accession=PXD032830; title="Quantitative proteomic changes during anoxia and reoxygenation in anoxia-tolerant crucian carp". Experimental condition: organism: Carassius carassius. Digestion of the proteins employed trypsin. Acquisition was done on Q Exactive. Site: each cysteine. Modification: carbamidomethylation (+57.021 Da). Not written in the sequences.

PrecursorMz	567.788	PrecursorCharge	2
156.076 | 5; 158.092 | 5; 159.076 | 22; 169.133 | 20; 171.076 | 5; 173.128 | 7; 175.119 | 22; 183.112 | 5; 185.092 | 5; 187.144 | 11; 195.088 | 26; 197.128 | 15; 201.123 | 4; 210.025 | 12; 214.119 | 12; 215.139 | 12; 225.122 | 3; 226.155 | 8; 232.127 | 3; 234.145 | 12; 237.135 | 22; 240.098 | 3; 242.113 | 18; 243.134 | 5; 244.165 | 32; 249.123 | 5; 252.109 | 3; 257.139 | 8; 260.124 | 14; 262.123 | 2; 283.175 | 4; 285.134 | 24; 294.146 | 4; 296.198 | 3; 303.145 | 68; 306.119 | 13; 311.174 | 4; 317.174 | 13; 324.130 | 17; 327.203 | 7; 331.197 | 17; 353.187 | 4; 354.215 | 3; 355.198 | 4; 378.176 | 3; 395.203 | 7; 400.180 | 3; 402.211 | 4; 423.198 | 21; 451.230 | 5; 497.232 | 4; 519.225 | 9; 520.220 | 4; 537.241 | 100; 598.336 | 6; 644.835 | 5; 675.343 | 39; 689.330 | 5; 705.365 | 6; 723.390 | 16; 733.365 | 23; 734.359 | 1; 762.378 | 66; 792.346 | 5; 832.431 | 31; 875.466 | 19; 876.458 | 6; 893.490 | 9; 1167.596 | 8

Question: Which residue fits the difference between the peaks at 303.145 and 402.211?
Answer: They sit 99.066 apart, and that matches valine (V) (residue mass 99.068).

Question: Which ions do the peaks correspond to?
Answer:
195.088 b2
285.134 y2-H2O
296.198 int. PVV
303.145 y2
306.119 b3-H2O
311.174 int. VNP
324.130 b3
395.203 a4
400.180 int. GEVN
402.211 y3
423.198 b4
520.220 b5-NH3
537.241 b5
598.336 y5
705.365 a7
733.365 b7
832.431 b8

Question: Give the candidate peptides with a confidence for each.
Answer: HGEVNPVVHF (99%)